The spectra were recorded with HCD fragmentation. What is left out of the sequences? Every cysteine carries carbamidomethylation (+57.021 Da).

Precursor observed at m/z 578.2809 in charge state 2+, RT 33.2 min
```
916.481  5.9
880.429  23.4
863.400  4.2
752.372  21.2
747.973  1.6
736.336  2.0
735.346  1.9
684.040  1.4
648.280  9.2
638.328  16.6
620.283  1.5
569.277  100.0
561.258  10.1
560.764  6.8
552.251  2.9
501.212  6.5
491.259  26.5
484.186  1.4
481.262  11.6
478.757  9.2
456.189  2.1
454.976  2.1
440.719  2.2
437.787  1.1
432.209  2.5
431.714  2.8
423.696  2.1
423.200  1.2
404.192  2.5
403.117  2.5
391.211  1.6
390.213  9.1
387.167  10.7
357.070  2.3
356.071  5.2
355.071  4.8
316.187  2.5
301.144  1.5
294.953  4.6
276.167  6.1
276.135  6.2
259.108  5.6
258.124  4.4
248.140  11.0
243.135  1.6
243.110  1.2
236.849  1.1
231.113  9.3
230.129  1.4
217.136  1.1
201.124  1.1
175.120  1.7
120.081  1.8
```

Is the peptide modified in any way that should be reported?
No reportable modification.

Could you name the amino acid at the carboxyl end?
Arginine (R).

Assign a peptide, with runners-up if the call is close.
QFQNFTNTR, almost certain, 99%

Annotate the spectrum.
120.081 is Imm-F | 175.120 is y1 | 243.110 is int. QN | 248.140 is a2 | 258.124 is b2-H2O | 259.108 is b2-NH3 | 276.135 is b2 | 276.167 is y2 | 387.167 is b3-NH3 | 390.213 is y3 | 404.192 is b3 | 431.714 is y7-H2O(2+) | 432.209 is y7-NH3(2+) | 440.719 is y7(2+) | 491.259 is y4 | 501.212 is b4-NH3 | 569.277 is precursor-H2O(2+) | 638.328 is y5 | 648.280 is b5-NH3 | 735.346 is y6-NH3 | 752.372 is y6 | 863.400 is y7-NH3 | 880.429 is y7